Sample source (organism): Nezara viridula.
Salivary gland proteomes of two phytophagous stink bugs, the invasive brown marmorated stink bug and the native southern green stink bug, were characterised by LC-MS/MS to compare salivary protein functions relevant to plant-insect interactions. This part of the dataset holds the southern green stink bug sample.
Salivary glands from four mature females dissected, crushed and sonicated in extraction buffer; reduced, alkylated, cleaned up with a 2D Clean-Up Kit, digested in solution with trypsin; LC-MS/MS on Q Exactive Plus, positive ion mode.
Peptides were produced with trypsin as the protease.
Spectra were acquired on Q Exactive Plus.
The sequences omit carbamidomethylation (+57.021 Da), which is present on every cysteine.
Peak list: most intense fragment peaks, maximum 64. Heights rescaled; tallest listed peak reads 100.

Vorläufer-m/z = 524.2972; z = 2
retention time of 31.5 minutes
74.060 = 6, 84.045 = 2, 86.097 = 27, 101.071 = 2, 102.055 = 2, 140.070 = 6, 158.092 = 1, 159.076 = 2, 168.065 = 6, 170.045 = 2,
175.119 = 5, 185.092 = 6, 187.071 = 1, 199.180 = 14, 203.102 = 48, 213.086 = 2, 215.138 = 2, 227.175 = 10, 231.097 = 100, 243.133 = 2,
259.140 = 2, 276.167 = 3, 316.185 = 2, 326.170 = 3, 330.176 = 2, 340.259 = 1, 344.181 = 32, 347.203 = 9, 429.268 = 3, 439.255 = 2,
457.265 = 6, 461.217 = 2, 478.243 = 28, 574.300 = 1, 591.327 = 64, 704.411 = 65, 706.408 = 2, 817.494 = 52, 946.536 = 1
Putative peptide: TEIIIMATR
Estimated probability: 99%
Chemical formula: C45H82N12O14S
Calculated mass: 1046.5794 Da
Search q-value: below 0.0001
Neutral mass: 1046.580 Da
Identified fragments:
74.060: a1
84.045: immonium E-18
86.097: immonium L/I
102.055: immonium E
158.092: y1-17
175.119: y1
199.180: int(II-28)
203.102: a2
213.086: b2-18
215.138: int(EI-28)
227.175: int(II)
231.097: b2
243.133: int(EI)
259.140: y2-17
276.167: y2
316.185: a3
326.170: b3-18
330.176: y3-17
340.259: int(III)
344.181: b3
347.203: y3
429.268: a4
439.255: b4-18
457.265: b4
461.217: y4-17
478.243: y4
574.300: y5-17
591.327: y5
704.411: y6
817.494: y7
946.536: y8